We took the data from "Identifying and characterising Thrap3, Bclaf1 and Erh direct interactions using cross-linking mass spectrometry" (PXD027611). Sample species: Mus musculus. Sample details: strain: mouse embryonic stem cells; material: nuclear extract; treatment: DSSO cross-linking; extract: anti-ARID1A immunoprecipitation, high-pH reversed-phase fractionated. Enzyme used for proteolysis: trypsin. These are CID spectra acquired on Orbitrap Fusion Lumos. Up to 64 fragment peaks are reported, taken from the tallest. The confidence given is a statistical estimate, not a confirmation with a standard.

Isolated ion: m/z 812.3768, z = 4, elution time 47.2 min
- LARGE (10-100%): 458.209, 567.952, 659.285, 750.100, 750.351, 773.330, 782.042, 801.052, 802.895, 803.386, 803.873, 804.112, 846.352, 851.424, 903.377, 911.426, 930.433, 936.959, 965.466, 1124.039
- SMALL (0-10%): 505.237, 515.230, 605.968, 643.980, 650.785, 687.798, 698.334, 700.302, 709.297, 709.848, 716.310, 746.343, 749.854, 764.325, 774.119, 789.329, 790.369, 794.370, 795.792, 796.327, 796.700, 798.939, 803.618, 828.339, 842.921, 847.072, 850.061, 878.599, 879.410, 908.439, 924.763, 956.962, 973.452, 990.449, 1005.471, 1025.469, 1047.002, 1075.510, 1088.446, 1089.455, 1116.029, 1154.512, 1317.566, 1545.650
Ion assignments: 505.24 y4, 709.30 y6, 796.33 y7, 709.85 y13^2, 802.90 y15^2, 851.42 y16^2, 567.95 y16^3, 908.44 y17^2, 605.97 y17^3, 936.96 y18^2, 965.47 y19^2, 643.98 y19^3, 1047.00 y20^2, 698.33 y20^3, 1075.51 y21^2, 1124.04 y22^2, 782.04 y23^3, 801.05 y24^3, 850.06 y25^3, 911.43 y27^3, 930.43 y28^3, 1005.47 y30^3, 458.21 b4, 515.23 b5, 846.35 b8, 903.38 b9, 1154.51 b12, 1317.57 b13, 1545.65 b16, 956.96 y19-NH3^2, 828.34 b8-H2O
ID: MTPQGPSM[Oxidation]GPPGYGGNPSVRPGLAQSGM[Oxidation]DQSR
Conf.: 0.95
Modifications: oxidation on M8 and oxidation on M28
Chemical formula: C133H212N42O47S3
Error: +4.0 ppm
Share of listed intensity explained: 65%
Bond coverage: 18 of 31
From protein: SWI/SNF-related matrix-associated actin-dependent regulator of chromatin subfamily D member 1 (Smarcd1, Q61466)
Residues: 69-100
Neutral mass: 3245.478 Da